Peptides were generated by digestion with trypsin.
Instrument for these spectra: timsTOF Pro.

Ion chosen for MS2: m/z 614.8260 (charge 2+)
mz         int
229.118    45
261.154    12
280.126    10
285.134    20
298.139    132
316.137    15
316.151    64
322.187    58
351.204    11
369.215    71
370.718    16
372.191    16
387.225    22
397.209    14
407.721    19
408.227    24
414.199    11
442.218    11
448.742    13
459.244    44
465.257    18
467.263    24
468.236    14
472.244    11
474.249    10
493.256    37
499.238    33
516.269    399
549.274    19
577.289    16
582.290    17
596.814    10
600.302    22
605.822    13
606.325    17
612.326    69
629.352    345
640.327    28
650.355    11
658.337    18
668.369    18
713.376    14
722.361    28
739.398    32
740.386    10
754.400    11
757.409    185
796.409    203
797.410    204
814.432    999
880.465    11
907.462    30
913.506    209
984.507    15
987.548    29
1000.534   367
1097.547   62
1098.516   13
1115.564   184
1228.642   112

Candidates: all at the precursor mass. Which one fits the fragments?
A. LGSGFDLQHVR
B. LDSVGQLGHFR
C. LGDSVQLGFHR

The answer is B. Count of matched b and y ions: 1 for A, 16 for B and 8 for C.

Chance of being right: 99%
Annotation: 229.118 is b2 | 285.134 is int. HF | 298.139 is b3-H2O | 316.151 is b3 | 322.187 is y2 | 372.191 is int. SVGQ | 397.209 is b4-H2O | 407.721 is y7++ | 442.218 is y3-NH3 | 448.742 is y8-NH3++ | 459.244 is y3 | 472.244 is b5 | 499.238 is y4-NH3 | 516.269 is y4 | 549.274 is y10-H2O++ | 582.290 is b6-H2O | 600.302 is b6 | 605.822 is parent-H2O++ | 606.325 is parent-H2O++ isotope | 612.326 is y5-NH3 | 629.352 is y5 | 713.376 is b7 | 740.386 is y6-NH3 | 757.409 is y6 | 797.410 is y7-NH3 | 814.432 is y7 | 907.462 is b9 | 913.506 is y8 | 1000.534 is y9 | 1097.547 is y10-H2O | 1098.516 is y10-NH3 | 1115.564 is y10 | 1228.642 is parent